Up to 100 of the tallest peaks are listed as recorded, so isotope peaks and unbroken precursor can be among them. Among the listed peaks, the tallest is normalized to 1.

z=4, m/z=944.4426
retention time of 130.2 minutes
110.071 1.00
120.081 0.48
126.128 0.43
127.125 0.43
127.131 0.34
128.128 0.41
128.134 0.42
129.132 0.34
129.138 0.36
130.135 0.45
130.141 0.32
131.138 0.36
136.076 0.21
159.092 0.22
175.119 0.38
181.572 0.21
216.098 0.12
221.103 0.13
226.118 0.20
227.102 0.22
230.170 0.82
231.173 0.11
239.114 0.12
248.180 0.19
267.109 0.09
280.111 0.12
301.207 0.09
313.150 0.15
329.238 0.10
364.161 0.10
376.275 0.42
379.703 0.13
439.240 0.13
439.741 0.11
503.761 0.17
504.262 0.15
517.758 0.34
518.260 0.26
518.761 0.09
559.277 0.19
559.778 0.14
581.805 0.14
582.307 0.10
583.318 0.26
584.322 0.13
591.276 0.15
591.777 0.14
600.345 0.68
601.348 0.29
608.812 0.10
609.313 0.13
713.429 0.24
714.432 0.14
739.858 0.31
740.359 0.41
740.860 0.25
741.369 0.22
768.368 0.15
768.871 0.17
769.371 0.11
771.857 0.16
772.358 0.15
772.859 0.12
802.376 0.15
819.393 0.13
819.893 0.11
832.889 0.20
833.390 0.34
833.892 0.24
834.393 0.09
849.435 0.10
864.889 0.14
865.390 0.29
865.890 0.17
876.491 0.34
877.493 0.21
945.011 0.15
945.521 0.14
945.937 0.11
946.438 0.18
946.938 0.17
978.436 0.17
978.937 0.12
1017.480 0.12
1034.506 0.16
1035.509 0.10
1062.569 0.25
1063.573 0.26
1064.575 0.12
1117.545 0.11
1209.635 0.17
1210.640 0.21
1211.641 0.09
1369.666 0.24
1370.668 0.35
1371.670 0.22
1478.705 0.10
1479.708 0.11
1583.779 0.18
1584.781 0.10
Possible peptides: {"[TMT6plex]-NREEFEM[Oxidation]VFDGEPEHTNVC[Carbamidomethyl]FWYIPQSLR": "99%"}
Modifications: a TMT 6/10/11-plex tag on the N-terminus, oxidation on M7 and carbamidomethylation on C19
Chemical formula: C166[13C]4H245N42[15N]O51S2
Precursor error: -0.9 ppm
Source protein: Glutamate decarboxylase 1 (Gad1, P48318)
Protein's organism: Mus musculus
Measured neutral mass: 3773.741 Da
Ions assigned: 110.071 [immonium H]; 230.170 [whole tag]; 600.345 [y5]; 120.081 [immonium F]; 130.135 [reporter]; 126.128 [reporter]; 127.125 [reporter]; 128.134 [reporter]; 128.128 [reporter]; 175.119 [y1]; 129.138 [reporter]; 131.138 [reporter]; 1370.668 [y10 iso1]; 876.491 [y7]; 127.131 [reporter]; 129.132 [reporter]; 517.758 [b6++]; 130.141 [reporter]; 601.348 [y5 iso1]; 1063.573 [y8 iso1]; 518.260 [b6++ iso1]; 583.318 [y5-NH3]; 1062.569 [y8]; 713.429 [y6]; 1369.666 [y10]; 159.092 [immonium W]; 1371.670 [y10 iso2]; 877.493 [y7 iso1]; 1210.640 [y9 iso1]; 136.076 [immonium Y]; 1209.635 [y9]; 771.857 [b10++]; 1034.506 [b6]; 591.276 [b7++]; 772.358 [b10++ iso1]; 313.150 [PQS internal]; 864.889 [b12++]; 591.777 [b7++ iso1]; 714.432 [y6 iso1]; 584.322 [y5-NH3 iso1]; 379.703 [b4++]; 772.859 [b10++ iso2]; 1064.575 [y8 iso2]; 1017.480 [b6-NH3]; 1479.708 [b10-CH4SO iso1]; 231.173 [whole tag iso1]; 1117.545 [b7-CH4SO]; 1035.509 [b6 iso1]; 364.161 [PEH internal]; 1478.705 [b10-CH4SO]; 1211.641 [y9 iso2]; 518.761 [b6++ iso2]

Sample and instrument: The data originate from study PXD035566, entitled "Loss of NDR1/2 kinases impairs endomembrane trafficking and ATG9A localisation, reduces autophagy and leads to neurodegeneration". The sample material stems from Mus musculus. The study asks how loss of the kinases NDR1 and NDR2 in neurons affects brain proteostasis, endocytosis and autophagy. Hippocampi from five neuron-specific Ndr1/2 double knockout mice and five control littermates at postnatal day 20 were TMT 10-plex labelled and analysed for total proteome and phosphoproteome. Only two runs are deposited: one high-pH fraction of the total proteome acquired with two fragmentation methods. Recorded for this sample: strain: C57BL/6J background; material: hippocampus; time: postnatal day 20; extract: total proteome (phospho-enrichment flow-through), high-pH reversed-phase fraction; tmt mix: 5 control and 5 Ndr1/2 double knockout hippocampi; fraction: high-pH fraction 4. The protein sample was treated with trypsin for digestion. Fragment spectra were generated by HCD and measured on Orbitrap Eclipse.